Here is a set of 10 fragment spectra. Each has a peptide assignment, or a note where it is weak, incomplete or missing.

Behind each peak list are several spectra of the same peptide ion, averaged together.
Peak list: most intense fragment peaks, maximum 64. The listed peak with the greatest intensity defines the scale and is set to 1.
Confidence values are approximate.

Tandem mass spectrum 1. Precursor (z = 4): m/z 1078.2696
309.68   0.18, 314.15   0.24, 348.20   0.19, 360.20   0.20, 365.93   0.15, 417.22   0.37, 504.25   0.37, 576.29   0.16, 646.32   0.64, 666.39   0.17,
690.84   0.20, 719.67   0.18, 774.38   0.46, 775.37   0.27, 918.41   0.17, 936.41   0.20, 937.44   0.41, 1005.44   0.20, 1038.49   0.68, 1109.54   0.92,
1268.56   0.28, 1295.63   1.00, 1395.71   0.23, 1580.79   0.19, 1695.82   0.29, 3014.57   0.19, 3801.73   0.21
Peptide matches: {"TFVGGNC[Carbamidomethyl]TVSLMLM[Oxidation]SLGGLFAN[Deamidated]DLVDWVSVATYQAASGGGAR": "leaning", "TFVGGNC[Carbamidomethyl]TVSLM[Oxidation]LMSLGGLFAN[Deamidated]DLVDWVSVATYQAASGGGAR": "doubtful"}
The fragments leave the site open.
Ions assigned for the first candidate: 348.20 (b3), 360.20 (y4), 417.22 (y5), 504.25 (y6), 576.29 (b6), 646.32 (y8), 774.38 (y9), 918.41 (b9-H2O), 936.41 (b9), 937.44 (y10), 1005.44 (b10-H2O), 1038.49 (y11), 1109.54 (y12), 1295.63 (y14), 1580.79 (y16), 1695.82 (y17)

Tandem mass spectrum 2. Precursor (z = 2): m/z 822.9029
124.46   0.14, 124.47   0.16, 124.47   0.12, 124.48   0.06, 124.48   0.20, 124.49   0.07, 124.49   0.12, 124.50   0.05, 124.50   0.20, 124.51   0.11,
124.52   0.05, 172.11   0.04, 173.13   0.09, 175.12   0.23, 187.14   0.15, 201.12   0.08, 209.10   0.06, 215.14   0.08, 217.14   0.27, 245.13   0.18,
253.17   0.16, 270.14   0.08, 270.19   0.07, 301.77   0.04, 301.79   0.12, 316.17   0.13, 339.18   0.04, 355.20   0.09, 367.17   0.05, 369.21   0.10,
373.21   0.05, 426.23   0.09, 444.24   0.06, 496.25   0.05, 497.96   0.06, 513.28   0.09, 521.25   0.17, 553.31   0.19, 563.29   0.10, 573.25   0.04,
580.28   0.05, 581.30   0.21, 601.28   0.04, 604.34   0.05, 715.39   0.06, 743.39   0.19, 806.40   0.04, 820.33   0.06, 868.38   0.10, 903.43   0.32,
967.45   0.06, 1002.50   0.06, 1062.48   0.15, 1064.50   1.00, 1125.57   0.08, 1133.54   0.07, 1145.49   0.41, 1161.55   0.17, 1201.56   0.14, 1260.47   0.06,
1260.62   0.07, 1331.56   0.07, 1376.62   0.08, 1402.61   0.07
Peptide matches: {"TLSAAHPVYC[Carbamidomethyl]C[Carbamidomethyl]PLR": "confident"}
Modifications: carbamidomethylation on C10 and carbamidomethylation on C11
Formula: C71H113N21O20S2
Monoisotopic mass: 1643.7912 Da
Cleavages seen: 7 of 13
Residues whose order the peaks leave open: T1-L2, S3-A4, Y9-L13
Ions assigned: 175.12 (y1), 187.14 (a2), 215.14 (b2), 270.19 (y2-H2O), 355.20 (b4-H2O), 367.17 (int. SAAH), 373.21 (b4), 426.23 (b5-H2O), 444.24 (b5), 553.31 (a6), 563.29 (b6-H2O), 581.30 (b6), 601.28 (y9++), 868.38 (y6), 967.45 (y7), 1064.50 (y8), 1201.56 (y9)

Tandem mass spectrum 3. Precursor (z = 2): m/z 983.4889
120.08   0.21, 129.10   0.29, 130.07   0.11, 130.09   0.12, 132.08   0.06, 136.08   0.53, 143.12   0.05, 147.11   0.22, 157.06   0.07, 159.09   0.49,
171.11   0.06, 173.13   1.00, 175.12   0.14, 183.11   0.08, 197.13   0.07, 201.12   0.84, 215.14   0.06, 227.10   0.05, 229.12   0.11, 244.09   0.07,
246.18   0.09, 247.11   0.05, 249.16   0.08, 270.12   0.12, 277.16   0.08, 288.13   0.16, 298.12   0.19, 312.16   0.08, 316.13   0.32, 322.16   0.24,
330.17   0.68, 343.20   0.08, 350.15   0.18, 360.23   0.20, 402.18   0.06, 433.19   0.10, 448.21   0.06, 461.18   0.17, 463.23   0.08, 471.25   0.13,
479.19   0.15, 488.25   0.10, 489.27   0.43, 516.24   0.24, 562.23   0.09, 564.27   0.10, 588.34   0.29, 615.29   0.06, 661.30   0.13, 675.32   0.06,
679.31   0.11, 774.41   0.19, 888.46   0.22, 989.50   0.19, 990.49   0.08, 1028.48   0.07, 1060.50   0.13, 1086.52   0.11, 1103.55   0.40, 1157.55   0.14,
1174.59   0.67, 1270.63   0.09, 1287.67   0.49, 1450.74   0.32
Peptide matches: {"TVEWYLANTNWVENVK": "confident"}
Modifications: none
Formula: C91H132N22O27
Monoisotopic mass: 1964.9632 Da
Cleavages seen: 14 of 15
Residues whose order the peaks leave open: T1-V2
Ions assigned: 129.10 (y1-H2O), 130.09 (y1-NH3), 136.08 (Y immonium), 147.11 (y1), 159.09 (W immonium), 173.13 (a2), 183.11 (b2-H2O), 201.12 (b2), 229.12 (int. VE), 244.09 (int. EN), 246.18 (y2), 249.16 (int. YL-CO), 277.16 (int. YL), 288.13 (int. EW-CO), 298.12 (int. EW-H2O), 312.16 (b3-H2O), 316.13 (int. EW), 322.16 (int. WY-CO), 330.17 (b3), 343.20 (y3-NH3), 350.15 (int. WY), 360.23 (y3), 402.18 (int. TNW), 461.18 (int. EWY-H2O), 463.23 (int. WYL), 471.25 (y4-H2O), 479.19 (int. EWY), 488.25 (a4), 489.27 (y4), 516.24 (b4), 588.34 (y5), 661.30 (b5-H2O), 679.31 (b5), 774.41 (y6), 888.46 (y7), 989.50 (y8), 990.49 (y8 isotope), 1086.52 (y9-NH3), 1103.55 (y9), 1157.55 (y10-NH3), 1174.59 (y10), 1270.63 (y11-NH3), 1287.67 (y11), 1450.74 (y12)

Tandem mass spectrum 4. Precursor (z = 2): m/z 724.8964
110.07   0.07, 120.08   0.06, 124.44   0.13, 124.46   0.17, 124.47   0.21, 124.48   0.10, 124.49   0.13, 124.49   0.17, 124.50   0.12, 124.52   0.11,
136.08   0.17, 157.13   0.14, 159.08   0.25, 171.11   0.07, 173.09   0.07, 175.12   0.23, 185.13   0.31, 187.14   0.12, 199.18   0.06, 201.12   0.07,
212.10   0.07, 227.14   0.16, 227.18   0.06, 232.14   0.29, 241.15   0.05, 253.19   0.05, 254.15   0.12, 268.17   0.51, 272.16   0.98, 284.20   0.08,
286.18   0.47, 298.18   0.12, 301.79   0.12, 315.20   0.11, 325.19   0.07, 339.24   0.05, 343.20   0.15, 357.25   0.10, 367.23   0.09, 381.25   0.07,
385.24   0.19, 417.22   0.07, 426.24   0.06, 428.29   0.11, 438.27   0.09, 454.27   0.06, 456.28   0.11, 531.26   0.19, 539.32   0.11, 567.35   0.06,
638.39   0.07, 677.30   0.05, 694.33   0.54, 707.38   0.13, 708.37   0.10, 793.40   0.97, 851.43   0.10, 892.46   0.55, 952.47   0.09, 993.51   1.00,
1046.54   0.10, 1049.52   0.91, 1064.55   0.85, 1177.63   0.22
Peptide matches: {"TGLLATVVYNQNR": "confident"}
Modifications: none
Formula: C63H105N19O20
Monoisotopic mass: 1447.7783 Da
Cleavages seen: 10 of 12
Residues whose order the peaks leave open: T1-G2, Q11-N12
Ions assigned: 136.08 (Y immonium), 157.13 (int. LA-CO), 159.08 (b2), 171.11 (int. GL), 173.09 (int. AT), 175.12 (y1), 185.13 (int. LA), 199.18 (int. LL-CO), 201.12 (int. TV), 227.18 (int. LL), 254.15 (b3-H2O), 268.17 (int. LAT-H2O), 272.16 (b3), 284.20 (int. GLL), 286.18 (int. LAT), 357.25 (a4), 367.23 (b4-H2O), 385.24 (b4), 417.22 (y3), 428.29 (a5), 438.27 (b5-H2O), 456.28 (b5), 531.26 (y4), 539.32 (b6-H2O), 638.39 (b7-H2O), 677.30 (y5-NH3), 694.33 (y5), 793.40 (y6), 892.46 (y7), 993.51 (y8), 1046.54 (y9-H2O), 1064.55 (y9), 1177.63 (y10)

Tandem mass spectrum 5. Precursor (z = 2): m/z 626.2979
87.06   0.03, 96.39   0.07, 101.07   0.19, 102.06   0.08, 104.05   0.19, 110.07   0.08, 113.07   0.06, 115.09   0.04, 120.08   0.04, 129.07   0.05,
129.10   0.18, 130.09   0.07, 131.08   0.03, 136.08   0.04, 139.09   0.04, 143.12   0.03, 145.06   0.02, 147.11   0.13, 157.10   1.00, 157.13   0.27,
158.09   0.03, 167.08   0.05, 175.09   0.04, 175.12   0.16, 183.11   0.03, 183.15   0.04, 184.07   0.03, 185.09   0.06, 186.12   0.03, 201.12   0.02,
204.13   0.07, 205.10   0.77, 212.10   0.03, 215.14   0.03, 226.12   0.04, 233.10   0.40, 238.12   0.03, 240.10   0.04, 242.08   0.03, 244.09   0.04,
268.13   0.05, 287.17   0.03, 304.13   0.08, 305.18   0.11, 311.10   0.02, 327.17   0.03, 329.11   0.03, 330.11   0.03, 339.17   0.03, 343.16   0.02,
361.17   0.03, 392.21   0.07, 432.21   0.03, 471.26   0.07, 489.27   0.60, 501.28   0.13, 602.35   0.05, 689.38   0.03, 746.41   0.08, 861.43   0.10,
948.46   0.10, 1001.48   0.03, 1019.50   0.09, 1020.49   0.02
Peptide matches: {"TMASN[Deamidated]GSLPSTGK": "confident"}
Modifications: deamidation on N5
Formula: C50H86N14O21S
Monoisotopic mass: 1250.5813 Da
Cleavages seen: 11 of 12
Residues whose order the peaks leave open: T1-M2
Ions assigned: 104.05 (M immonium), 129.10 (y1-H2O), 130.09 (y1-NH3), 145.06 (int. GS), 147.11 (y1), 157.10 (int. PS-CO), 167.08 (int. PS-H2O), 183.11 (int. SL-H2O), 185.09 (int. PS), 186.12 (y2-H2O), 201.12 (int. SL), 204.13 (y2), 205.10 (a2), 233.10 (b2), 287.17 (y3-H2O), 304.13 (b3), 305.18 (y3), 343.16 (int. PSTG), 392.21 (y4), 471.26 (y5-H2O), 489.27 (y5), 602.35 (y6), 689.38 (y7), 746.41 (y8), 861.43 (y9), 948.46 (y10), 1001.48 (y11-H2O), 1019.50 (y11), 1020.49 (y11 isotope)

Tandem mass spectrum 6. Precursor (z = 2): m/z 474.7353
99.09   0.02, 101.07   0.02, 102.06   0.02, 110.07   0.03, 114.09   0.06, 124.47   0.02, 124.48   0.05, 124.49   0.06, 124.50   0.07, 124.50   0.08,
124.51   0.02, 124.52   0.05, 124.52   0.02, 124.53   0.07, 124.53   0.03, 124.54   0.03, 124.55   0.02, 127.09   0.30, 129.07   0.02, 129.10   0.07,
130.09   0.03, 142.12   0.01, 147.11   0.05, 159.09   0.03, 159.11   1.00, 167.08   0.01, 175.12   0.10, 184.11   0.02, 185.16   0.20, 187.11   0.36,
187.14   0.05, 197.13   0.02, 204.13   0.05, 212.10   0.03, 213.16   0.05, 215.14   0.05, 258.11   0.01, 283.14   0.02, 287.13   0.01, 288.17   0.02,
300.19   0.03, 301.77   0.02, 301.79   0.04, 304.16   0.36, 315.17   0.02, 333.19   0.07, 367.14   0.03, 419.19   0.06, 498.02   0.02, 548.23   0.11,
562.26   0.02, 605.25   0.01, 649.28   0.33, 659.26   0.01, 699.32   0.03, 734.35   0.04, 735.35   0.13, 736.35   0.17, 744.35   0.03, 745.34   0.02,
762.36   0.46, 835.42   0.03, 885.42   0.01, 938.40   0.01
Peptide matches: {"SVLTEDER": "confident"}
Modifications: none
Formula: C38H65N11O17
Monoisotopic mass: 947.4560 Da
Cleavages seen: 6 of 7
Residues whose order the peaks leave open: S1-V2
Ions assigned: 102.06 (E immonium), 159.11 (a2), 175.12 (y1), 185.16 (int. VL-CO), 187.11 (b2), 187.14 (int. LT-CO), 197.13 (int. LT-H2O), 213.16 (int. VL), 215.14 (int. LT), 287.13 (y2-NH3), 300.19 (b3), 304.16 (y2), 419.19 (y3), 548.23 (y4), 649.28 (y5), 744.35 (y6-H2O), 745.34 (y6-H2O isotope), 762.36 (y6)

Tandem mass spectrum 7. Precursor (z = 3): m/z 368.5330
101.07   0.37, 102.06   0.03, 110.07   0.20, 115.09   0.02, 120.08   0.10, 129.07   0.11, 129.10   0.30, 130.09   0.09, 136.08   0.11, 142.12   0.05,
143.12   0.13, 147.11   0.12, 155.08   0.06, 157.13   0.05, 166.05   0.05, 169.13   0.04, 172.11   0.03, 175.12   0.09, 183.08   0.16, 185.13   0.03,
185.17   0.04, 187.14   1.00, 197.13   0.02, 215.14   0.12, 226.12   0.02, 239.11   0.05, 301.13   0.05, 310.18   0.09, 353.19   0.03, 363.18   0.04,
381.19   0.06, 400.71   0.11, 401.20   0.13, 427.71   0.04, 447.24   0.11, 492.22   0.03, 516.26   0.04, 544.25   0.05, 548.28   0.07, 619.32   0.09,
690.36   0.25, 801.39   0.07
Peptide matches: {"TLAQAATHYK": "confident"}
Modifications: none
Formula: C49H78N14O15
Monoisotopic mass: 1102.5771 Da
Cleavages seen: 7 of 9
Residues whose order the peaks leave open: T1-L2, A3-Q4
Ions assigned: 101.07 (Q immonium), 110.07 (H immonium), 129.10 (y1-H2O), 130.09 (y1-NH3), 136.08 (Y immonium), 147.11 (y1), 157.13 (int. LA-CO), 185.13 (int. LA), 187.14 (a2), 197.13 (b2-H2O), 215.14 (b2), 239.11 (int. TH), 301.13 (int. HY), 310.18 (y2), 381.19 (int. AATH), 400.71 (y7-H2O++), 401.20 (y7-NH3++), 447.24 (y3), 548.28 (y4), 619.32 (y5), 690.36 (y6), 801.39 (y7-NH3)

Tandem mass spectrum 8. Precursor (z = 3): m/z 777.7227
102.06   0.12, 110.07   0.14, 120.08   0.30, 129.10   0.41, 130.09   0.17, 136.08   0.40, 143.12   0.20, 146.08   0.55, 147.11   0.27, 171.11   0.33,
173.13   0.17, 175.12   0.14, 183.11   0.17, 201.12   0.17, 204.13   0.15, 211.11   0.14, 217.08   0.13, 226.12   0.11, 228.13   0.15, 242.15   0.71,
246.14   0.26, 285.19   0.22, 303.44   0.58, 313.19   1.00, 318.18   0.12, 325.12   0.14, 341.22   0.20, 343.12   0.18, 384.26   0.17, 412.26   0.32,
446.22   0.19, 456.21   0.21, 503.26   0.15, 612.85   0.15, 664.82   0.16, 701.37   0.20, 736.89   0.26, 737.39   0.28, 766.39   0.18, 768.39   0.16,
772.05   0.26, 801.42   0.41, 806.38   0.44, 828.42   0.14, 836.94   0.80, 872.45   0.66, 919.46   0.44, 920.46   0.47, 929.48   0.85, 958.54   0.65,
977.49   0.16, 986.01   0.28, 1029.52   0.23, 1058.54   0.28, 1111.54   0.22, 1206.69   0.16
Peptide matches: {"TN[Deamidated]GSLNAAEATETLRNALANNGK": "confident"}
Modifications: deamidation on N2
Formula: C94H159N31O38
Monoisotopic mass: 2330.1462 Da
Cleavages seen: 13 of 22
Residues whose order the peaks leave open: T1-N2, A8-E9, T11-R15, N16-L18, A19-N20
Ions assigned: 102.06 (E immonium), 129.10 (y1-H2O), 130.09 (y1-NH3), 147.11 (y1), 204.13 (y2), 217.08 (b2), 318.18 (y3), 343.12 (b4-H2O), 456.21 (b5-H2O), 503.26 (y5), 701.37 (y13++), 736.89 (y14++), 737.39 (y14++ isotope), 772.05 (p-NH3+++), 801.42 (y8), 828.42 (y16-NH3++), 836.94 (y16++), 872.45 (y17++), 920.46 (y18-H2O++), 929.48 (y18++), 986.01 (y19++), 1029.52 (y20++)

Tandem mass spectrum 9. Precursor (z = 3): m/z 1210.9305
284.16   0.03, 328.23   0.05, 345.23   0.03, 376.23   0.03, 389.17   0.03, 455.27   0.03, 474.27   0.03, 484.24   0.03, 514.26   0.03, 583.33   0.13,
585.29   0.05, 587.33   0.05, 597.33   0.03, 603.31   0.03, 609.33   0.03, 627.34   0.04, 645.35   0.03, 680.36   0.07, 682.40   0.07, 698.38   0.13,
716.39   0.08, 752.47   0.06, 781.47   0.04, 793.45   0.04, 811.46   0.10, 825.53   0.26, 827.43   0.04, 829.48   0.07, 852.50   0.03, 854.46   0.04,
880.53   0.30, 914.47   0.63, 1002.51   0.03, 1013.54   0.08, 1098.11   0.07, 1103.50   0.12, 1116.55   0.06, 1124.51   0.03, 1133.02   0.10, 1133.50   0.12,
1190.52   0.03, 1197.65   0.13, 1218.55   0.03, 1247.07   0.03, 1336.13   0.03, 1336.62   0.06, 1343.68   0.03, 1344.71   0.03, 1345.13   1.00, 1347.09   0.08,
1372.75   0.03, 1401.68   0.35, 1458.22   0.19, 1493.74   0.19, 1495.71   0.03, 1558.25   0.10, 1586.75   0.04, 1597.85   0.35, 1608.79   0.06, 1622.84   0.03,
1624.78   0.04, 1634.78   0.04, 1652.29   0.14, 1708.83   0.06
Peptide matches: {"TIISTEALLPVLDQVREQGYGEDNEEQEEGLR": "confident"}
Modifications: none
Formula: C154H248N42O59
Monoisotopic mass: 3629.7697 Da
Cleavages seen: 16 of 31
Residues whose order the peaks leave open: T1-I2, P10-V11, Q14-E22, N24-Q27, G30-R32
Ions assigned: 328.23 (b3), 345.23 (y3), 389.17 (int. STEA), 474.27 (y4), 603.31 (y5), 627.34 (b6-H2O), 645.35 (b6), 698.38 (b7-H2O), 716.39 (b7), 811.46 (b8-H2O), 829.48 (b8), 1103.50 (y9), 1124.51 (y19-NH3++), 1133.02 (y19++), 1133.50 (y19++ isotope), 1190.52 (y20++), 1218.55 (y10), 1247.07 (y21++), 1336.13 (y23-H2O++), 1336.62 (y23-NH3++), 1345.13 (y23++), 1401.68 (y24++), 1458.22 (y25++), 1493.74 (y26++), 1558.25 (y27++), 1608.79 (y28++), 1634.78 (b29-H2O++), 1652.29 (y29++), 1708.83 (y30++)

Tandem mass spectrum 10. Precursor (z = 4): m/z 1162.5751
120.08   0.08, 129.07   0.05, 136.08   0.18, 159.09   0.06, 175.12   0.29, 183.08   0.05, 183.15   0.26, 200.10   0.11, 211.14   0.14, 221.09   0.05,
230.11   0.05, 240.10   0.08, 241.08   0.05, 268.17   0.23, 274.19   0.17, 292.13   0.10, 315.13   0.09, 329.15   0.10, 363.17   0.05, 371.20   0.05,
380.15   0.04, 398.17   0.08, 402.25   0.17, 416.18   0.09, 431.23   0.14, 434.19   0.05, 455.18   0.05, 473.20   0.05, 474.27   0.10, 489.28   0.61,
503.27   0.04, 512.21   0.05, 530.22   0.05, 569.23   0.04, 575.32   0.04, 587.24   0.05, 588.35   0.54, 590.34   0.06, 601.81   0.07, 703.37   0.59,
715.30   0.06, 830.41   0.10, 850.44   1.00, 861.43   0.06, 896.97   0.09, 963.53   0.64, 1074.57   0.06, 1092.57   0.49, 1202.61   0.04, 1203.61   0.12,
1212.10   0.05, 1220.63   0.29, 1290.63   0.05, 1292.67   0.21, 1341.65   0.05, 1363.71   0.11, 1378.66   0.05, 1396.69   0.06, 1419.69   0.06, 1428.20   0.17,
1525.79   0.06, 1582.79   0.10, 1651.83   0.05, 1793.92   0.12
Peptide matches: {"SSTGTGGGQEQTITSTWTTLAHHGM[Oxidation]VIVPIGYAAQELFDVSQVR": "fairly confident"}
Modifications: oxidation on M25
Formula: C202H316N56O68S
Monoisotopic mass: 4646.2711 Da
Cleavages seen: 14 of 43
Residues whose order the peaks leave open: S1-T5, G6-I27, P29-I30, G31-A34
Ions assigned: 120.08 (F immonium), 136.08 (Y immonium), 159.09 (W immonium), 175.12 (y1), 183.15 (int. PI-CO), 200.10 (int. AQ), 211.14 (int. PI), 221.09 (int. GY), 230.11 (int. QT), 268.17 (int. PIG), 274.19 (y2), 292.13 (int. GYA), 315.13 (b4-H2O), 329.15 (int. AQE), 363.17 (int. GYAA), 371.20 (int. QEL), 402.25 (y3), 416.18 (b5-H2O), 431.23 (int. PIGY), 434.19 (b5), 473.20 (b6-H2O), 489.28 (y4), 530.22 (b7-H2O), 588.35 (y5), 601.81 (y10-H2O++), 703.37 (y6), 715.30 (b9-H2O), 850.44 (y7), 896.97 (y16++), 963.53 (y8), 1092.57 (y9), 1202.61 (y10-H2O), 1203.61 (y10-NH3), 1220.63 (y10), 1378.66 (b27++), 1428.20 (b28++), 1582.79 (y14)

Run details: Organism: Escherichia coli. MS/MS fragmentation: HCD.